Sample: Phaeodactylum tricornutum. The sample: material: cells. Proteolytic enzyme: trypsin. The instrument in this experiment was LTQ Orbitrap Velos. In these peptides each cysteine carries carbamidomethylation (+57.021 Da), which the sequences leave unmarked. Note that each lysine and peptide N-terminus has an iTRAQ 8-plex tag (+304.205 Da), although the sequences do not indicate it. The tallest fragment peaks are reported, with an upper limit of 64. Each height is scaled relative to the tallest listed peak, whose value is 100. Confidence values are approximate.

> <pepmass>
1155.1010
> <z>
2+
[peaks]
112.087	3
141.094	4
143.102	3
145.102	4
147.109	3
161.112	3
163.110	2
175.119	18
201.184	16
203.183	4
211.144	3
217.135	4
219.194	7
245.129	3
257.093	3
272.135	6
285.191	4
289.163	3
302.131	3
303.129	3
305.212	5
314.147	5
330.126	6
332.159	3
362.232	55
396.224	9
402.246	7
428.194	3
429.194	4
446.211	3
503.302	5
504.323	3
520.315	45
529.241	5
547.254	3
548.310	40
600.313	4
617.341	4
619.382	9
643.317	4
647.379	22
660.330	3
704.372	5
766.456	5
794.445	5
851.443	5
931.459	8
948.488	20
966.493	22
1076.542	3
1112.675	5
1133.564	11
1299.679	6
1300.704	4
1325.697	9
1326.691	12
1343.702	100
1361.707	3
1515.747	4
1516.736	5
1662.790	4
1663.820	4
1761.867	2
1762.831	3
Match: GWVFGDPLGQPFSNTINR (near certain, 99%)
Modifications: only the fixed ones
Molecular formula: C99[13C]7H157N28[15N]O29
Explained intensity: 79%
Backbone bonds with an ion: 14 of 17
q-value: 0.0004
Protein match: GST C-terminal domain-containing protein (PHATR_4227, B5Y516)
Residues: 72-89
Residues the ladder does not order: G5-D6, P7-L8, N14-T15
Fragment matches: y1 (175.119) | y2 (289.163) | y3 (402.246) | y5 (617.341) | y6 (704.372) | y7 (851.443) | y8 (948.488) | y9 (1076.542) | y10 (1133.564) | y12 (1343.702) | y14 (1515.747) | y16 (1761.867) | b1 (362.232) | b2 (548.310) | b3 (647.379) | b4 (794.445) | b6 (966.493) | b10 (1361.707) | y2-17 (272.135) | y5-17 (600.313) | y8-17 (931.459) | y12-18 (1325.697) | y12-17 (1326.691) | a2 (520.315) | a3 (619.382) | a4 (766.456) | internal-PL (211.144) | internal-PF (245.129) | internal-SNT (303.129) | internal-PFS-18 (314.147) | internal-PFS (332.159) | internal-PLGQ (396.224) | internal-PFSNTI (660.330) | imm R-17 (112.087) | tag ion (305.212)